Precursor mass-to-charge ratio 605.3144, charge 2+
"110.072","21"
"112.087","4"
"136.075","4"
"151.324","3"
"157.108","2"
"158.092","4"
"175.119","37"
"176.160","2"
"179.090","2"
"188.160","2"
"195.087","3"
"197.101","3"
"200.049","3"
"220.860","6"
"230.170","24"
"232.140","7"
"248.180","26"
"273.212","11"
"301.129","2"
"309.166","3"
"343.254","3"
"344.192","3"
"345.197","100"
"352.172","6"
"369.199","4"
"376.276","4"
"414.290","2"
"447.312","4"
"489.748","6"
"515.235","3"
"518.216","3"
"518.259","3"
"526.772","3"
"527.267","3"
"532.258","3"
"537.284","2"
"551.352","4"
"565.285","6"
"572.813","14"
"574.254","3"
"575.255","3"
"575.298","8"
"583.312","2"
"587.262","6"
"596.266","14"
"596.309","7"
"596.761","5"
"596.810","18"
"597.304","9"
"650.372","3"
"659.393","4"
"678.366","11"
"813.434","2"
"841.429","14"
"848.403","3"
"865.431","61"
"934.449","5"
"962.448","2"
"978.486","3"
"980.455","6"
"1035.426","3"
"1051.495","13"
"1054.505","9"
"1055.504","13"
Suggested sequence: (tmt)-N(deam)GYIYHGR, probability 0.99
PTMs: a TMT 6/10/11-plex tag on the N-terminus and deamidation on N1; Chemical formula: C52[13C]4H81N14[15N]O15; Theoretical neutral mass: 1208.6141 Da; Error: +0.1 ppm; Share of listed intensity explained: 60%; Backbone bonds with an ion: 6 of 7; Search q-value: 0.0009; Measured neutral mass: 1208.614 Da
Assignments:
m/z 175.119: y1
m/z 232.140: y2
m/z 369.199: y3
m/z 532.258: y4
m/z 865.431: y7
m/z 345.197: b1
m/z 565.285: b3
m/z 678.366: b4
m/z 841.429: b5
m/z 978.486: b6
m/z 489.748: b6++
m/z 518.259: b7++
m/z 157.108: y1-H2O
m/z 158.092: y1-NH3
m/z 352.172: y3-NH3
m/z 515.235: y4-NH3
m/z 848.403: y7-NH3
m/z 537.284: a3
m/z 650.372: a4
m/z 813.434: a5
m/z 596.309: precursor-H2O++
m/z 195.087: int. HG
m/z 301.129: int. YH
m/z 110.072: immonium H
m/z 112.087: immonium R-NH3
m/z 136.075: immonium Y
m/z 230.170: cleaved tag

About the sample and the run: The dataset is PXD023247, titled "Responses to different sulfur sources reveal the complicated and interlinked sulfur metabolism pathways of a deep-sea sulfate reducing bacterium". In terms of species, the sample is from Oceanidesulfovibrio marinus. Conditions of this sample: run type: fraction series; strain: CS1; material: cells. Enzyme: trypsin. The peptide ions were fragmented by HCD; the mass spectrometer was Q Exactive Plus.